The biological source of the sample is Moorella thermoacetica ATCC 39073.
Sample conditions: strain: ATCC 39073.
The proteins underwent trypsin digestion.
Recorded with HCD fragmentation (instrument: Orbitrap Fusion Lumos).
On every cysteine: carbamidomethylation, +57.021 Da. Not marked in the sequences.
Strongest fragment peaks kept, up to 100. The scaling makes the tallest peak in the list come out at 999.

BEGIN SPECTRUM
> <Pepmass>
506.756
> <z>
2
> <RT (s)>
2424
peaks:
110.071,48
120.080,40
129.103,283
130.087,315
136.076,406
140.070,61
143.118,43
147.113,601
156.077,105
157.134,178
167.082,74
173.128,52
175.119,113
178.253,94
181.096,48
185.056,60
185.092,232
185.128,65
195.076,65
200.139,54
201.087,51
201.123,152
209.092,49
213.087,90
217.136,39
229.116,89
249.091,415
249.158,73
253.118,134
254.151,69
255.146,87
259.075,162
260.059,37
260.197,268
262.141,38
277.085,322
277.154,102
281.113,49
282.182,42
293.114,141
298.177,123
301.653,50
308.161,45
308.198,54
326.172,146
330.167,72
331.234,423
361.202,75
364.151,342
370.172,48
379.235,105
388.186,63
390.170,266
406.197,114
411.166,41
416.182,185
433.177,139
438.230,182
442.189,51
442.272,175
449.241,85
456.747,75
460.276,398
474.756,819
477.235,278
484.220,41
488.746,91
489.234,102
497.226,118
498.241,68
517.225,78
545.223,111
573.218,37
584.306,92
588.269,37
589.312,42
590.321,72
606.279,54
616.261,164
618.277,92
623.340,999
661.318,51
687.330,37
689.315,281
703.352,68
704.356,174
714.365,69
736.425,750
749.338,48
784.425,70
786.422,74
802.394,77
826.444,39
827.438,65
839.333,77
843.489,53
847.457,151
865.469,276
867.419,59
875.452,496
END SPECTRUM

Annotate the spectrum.
y1-H2O 129.103
y1-NH3 130.087
immonium Y 136.076
y1 147.113
int. AI-CO 157.134
int. AI 185.128
int. EA 201.087
b2-CH4SO 213.087
a2 249.091
int. LY-CO 249.158
b2-H2O 259.075
y2 260.197
b2 277.085
int. LY 277.154
int. YE 293.114
b3-CH4SO 326.172
y3 331.234
int. YEA 364.151
int. ELY-H2O 388.186
b3 390.170
int. ELY 406.197
y4 460.276
p-CH4SO 2+ 474.756
int. LYEA 477.235
b4-CH4SO 489.234
p-NH3 2+ 498.241
b5-CH4SO 618.277
y5 623.340
b6-CH4SO 689.315
y6 736.425
b7-CH4SO 802.394
y7-H2O 847.457
y7 865.469

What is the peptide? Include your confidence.
  M[Oxidation]ELYEAIK (0.99)

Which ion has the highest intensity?
The peak at m/z 623.340 comes from y5, that is, the last 5 residues (YEAIK), charge 1+.

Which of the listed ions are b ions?
b2 and b3.